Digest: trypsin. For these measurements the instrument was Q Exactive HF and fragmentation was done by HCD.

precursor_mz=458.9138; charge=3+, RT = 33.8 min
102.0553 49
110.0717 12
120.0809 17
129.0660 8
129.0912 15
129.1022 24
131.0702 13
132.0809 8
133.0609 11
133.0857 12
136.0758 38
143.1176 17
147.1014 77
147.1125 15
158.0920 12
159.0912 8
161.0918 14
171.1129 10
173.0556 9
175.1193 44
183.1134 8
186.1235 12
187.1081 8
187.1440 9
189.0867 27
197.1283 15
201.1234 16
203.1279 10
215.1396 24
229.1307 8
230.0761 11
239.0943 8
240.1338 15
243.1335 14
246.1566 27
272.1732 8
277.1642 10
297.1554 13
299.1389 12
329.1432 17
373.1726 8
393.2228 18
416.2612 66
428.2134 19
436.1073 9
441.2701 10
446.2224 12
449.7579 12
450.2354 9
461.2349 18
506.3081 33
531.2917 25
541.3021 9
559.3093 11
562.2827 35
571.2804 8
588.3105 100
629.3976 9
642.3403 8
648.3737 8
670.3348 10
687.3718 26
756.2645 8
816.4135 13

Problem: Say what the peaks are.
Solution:
- immonium E, 102.0553
- y1-NH3+, 158.0920
- a2+, 161.0918
- y1+, 175.1193
- b2+, 189.0867
- y2-NH3+, 229.1307
- int. GDG, 230.0761
- y2+, 246.1566
- b4-H2O+, 329.1432
- y4+, 416.2612
- b5-H2O+, 428.2134
- int. VLEV, 441.2701
- b5+, 446.2224
- y5+, 531.2917
- b6-H2O+, 541.3021
- b6+, 559.3093
- y6-NH3+, 571.2804
- y6+, 588.3105
- b7-H2O+, 670.3348
- y7+, 687.3718
- y8+, 816.4135

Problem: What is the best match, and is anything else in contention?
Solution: TSGTVLEVGDGIAR
Estimated probability: 0.99

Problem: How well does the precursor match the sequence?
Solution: The calculated m/z comes out at 458.9123, for an error of +3.3 ppm.

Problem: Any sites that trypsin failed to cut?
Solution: None.